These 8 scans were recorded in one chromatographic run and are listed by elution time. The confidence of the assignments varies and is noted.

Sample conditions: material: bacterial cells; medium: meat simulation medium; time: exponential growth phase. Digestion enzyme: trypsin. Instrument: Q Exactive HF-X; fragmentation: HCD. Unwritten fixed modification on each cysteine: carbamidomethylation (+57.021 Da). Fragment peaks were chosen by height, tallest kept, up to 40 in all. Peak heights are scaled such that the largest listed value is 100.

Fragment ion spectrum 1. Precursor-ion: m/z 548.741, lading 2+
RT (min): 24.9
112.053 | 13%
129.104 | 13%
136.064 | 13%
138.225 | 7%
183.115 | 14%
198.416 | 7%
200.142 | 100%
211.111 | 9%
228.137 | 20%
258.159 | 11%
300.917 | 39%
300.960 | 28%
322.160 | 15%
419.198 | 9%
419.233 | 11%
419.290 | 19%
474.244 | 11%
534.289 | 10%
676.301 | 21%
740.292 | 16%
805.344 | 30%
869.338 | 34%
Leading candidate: NIESDTDM[Oxidation]R, fairly confident
Identified fragments: 200.142 a2; 211.111 b2-17; 228.137 b2; 322.160 y2; 740.292 y6; 869.338 y7

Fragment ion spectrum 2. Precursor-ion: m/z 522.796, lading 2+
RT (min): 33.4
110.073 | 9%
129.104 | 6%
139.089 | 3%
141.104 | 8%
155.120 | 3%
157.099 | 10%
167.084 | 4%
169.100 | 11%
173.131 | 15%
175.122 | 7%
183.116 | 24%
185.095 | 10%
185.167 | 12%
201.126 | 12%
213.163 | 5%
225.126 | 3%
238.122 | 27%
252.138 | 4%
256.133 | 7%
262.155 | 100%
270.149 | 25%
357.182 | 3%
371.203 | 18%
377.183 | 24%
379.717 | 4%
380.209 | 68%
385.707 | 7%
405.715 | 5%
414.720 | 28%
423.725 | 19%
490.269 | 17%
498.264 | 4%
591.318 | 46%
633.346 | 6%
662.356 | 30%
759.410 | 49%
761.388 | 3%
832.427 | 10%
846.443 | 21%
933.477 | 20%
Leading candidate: VLADLSNQGK, tentative
Identified fragments: 185.167 a2; 213.163 b2; 761.388 y7; 832.427 y8

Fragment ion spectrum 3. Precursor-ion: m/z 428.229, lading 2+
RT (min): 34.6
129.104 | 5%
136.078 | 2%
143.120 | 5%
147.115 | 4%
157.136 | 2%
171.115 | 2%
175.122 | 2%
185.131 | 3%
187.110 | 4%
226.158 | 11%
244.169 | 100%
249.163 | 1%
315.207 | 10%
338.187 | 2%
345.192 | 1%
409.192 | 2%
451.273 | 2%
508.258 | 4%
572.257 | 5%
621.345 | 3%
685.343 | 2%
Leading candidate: GLIYSM[Oxidation]R, fairly confident
Identified fragments: 136.078 immonium Y; 143.120 a2; 171.115 b2; 175.122 y1; 345.192 y3-64; 409.192 y3; 508.258 y4-64; 572.257 y4; 621.345 y5-64; 685.343 y5

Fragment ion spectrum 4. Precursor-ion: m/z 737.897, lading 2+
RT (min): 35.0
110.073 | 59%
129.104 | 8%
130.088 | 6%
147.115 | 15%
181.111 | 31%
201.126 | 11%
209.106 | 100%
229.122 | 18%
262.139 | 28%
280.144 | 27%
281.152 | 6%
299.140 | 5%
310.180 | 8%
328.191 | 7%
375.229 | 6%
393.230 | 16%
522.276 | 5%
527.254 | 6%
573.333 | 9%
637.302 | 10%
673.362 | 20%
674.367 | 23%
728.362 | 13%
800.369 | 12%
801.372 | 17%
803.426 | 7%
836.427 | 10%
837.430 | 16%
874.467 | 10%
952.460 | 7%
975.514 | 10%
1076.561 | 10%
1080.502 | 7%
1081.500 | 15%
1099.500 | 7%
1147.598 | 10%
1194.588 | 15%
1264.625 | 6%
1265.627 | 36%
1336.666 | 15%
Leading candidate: EVVATTAETPVTEK, confident
Identified fragments: 129.104 y1-18; 130.088 y1-17; 147.115 y1; 201.126 a2; 229.122 b2; 310.180 b3-18; 328.191 b3; 573.333 y5; 803.426 y7; 874.467 y8; 975.514 y9; 1076.561 y10; 1147.598 y11
Probable co-eluting peptide: HAAIEDYPSNIDK (2+, m/z 736.86): 209.106 b2; 280.144 b3; 375.229 y3; 393.230 b4; 522.276 b5; 637.302 b6; 673.362 y6; 800.369 b7; 836.427 y7; 1080.502 y9; 1264.625 y11

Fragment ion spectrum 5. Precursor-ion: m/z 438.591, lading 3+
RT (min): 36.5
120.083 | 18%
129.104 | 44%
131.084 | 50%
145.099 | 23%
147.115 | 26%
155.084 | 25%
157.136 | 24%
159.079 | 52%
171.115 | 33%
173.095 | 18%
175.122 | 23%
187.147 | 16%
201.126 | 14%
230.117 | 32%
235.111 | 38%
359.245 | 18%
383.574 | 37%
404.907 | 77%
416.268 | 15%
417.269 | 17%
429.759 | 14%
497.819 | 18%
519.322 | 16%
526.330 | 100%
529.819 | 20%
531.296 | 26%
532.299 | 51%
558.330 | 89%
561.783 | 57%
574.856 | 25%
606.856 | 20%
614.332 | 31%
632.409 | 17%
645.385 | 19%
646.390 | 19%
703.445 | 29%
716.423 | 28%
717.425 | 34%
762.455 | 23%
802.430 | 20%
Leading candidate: TPGSIVAIRPM[Oxidation]R, fairly confident
Identified fragments: 171.115 a2; 175.122 y1; 404.907 y11^3; 429.759 y7^2; 497.819 y9-64^2; 526.330 y10-64^2; 529.819 y9^2; 558.330 y10^2; 574.856 y11-64^2; 606.856 y11^2

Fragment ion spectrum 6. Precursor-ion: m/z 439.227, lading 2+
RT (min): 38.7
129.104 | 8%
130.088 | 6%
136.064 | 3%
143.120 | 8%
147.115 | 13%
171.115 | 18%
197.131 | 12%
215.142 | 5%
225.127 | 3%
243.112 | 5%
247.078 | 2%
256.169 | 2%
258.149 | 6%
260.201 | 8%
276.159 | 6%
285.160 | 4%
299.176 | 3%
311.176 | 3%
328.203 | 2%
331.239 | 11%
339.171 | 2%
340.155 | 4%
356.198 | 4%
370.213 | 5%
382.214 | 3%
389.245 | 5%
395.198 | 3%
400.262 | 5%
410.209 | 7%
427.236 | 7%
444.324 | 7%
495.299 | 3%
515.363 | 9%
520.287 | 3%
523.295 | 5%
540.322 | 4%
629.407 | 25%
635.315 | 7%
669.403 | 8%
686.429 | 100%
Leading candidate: ELDMIEK, confident
Identified fragments: 129.104 y1-18; 130.088 y1-17; 147.115 y1; 215.142 a2; 225.127 b2-18; 258.149 y2-18; 276.159 y2; 340.155 b3-18; 389.245 y3; 520.287 y4; 635.315 y5

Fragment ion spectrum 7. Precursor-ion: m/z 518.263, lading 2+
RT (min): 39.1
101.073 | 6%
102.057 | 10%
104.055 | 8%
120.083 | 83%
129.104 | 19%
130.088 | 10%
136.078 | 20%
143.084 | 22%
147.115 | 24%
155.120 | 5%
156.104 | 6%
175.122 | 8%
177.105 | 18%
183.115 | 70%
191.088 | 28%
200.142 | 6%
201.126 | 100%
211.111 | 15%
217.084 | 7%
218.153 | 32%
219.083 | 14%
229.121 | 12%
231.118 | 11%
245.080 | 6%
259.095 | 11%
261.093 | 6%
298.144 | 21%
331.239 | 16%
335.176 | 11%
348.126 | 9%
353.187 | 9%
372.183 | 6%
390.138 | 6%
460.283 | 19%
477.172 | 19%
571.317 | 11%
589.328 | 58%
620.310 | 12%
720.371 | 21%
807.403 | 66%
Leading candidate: EVSMEEIAK, confident
Identified fragments: 102.057 a1; 104.055 immonium M; 129.104 y1-18; 130.088 y1-17; 147.115 y1; 191.088 int. SM-28; 200.142 y2-18; 201.126 a2; 211.111 b2-18; 218.153 y2; 219.083 int. SM; 229.121 b2; 259.095 int. EE; 261.093 int. ME; 298.144 b3-18; 331.239 y3; 348.126 int. SME; 372.183 int. EEI; 390.138 int. MEE; 460.283 y4; 477.172 int. SMEE; 571.317 y5-18; 589.328 y5; 720.371 y6; 807.403 y7

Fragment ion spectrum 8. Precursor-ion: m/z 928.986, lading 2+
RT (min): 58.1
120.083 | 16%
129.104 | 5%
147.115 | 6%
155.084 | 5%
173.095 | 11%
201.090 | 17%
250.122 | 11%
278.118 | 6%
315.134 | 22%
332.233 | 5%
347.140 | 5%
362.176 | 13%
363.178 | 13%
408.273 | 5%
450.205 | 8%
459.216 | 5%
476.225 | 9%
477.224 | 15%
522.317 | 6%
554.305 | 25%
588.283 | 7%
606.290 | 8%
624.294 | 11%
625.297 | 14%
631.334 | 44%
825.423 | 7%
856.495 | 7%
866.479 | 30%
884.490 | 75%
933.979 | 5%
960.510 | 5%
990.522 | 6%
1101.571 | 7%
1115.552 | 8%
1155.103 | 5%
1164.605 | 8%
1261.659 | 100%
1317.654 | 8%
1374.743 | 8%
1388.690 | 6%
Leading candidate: VLQQASEYLSYLTEGR, fairly confident
Identified fragments: 825.423 y7; 1101.571 y9; 1317.654 y11; 1388.690 y12